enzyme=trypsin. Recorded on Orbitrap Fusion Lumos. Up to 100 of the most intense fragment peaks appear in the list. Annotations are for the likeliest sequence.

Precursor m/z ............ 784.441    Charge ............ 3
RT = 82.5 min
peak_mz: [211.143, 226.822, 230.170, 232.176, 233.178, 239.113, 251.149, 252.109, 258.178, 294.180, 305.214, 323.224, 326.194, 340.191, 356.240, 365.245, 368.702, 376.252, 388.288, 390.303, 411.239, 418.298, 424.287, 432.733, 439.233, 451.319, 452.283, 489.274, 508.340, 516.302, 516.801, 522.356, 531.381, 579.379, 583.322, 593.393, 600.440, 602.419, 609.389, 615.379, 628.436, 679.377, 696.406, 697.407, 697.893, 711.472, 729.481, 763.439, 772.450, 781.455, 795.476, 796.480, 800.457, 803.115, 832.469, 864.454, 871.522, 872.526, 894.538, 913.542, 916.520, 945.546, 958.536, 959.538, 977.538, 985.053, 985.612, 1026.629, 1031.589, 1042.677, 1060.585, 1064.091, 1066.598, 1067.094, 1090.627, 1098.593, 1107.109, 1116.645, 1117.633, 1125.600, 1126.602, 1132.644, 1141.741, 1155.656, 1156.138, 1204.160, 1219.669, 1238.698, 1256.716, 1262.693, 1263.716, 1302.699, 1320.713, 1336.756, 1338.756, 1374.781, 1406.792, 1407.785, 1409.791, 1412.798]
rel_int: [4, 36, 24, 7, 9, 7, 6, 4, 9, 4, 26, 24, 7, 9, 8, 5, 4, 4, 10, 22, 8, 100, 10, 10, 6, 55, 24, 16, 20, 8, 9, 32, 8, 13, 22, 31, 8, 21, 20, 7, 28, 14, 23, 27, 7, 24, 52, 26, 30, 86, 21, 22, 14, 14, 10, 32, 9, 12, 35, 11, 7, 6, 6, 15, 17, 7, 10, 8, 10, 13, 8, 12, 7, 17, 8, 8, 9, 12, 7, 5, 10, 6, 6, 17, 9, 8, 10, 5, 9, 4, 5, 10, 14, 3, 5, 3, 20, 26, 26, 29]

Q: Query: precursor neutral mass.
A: From (m/z − 1.00728) × 3 we get 2350.301 Da.

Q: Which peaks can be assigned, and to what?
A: y1 +K(tmtpro) = 451.32, y2 +A = 522.36, y3 +A = 593.39, y5 +GM = 781.46, y6 +L = 894.54, y7 +H = 1031.59, y7++ = 516.30, y8 +T = 1132.64, y10 +LE = 1374.78, b3 +(tmtpro)-M(ox)NI = 679.38, b5 +GQ = 864.45, b6 +I = 977.54, b7 +L = 1090.63, b8 +E = 1219.67, b9 +T = 1320.71, b3-CH4SO = 615.38, b5-CH4SO = 800.46, b6-CH4SO = 913.54, b6-H2O = 959.54, b7-CH4SO = 1026.63, b9-CH4SO = 1256.72, b9-H2O = 1302.70, cleaved tag = 305.21, y7++ iso1 = 516.80

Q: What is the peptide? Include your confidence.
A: (tmtpro)-M(ox)NIGQILETHLGMAAK(tmtpro)
Assignment confidence: very strong
Further peaks fit a co-eluting peptide: (tmtpro)-FMLVYTGK(tmtpro), 2+, precursor 783.96. Ions: y2 = 508.34, b2 = 583.32, y3 = 609.39, b3 = 696.41, y4 = 772.45, b4 = 795.48, y5 = 871.52, b5 = 958.54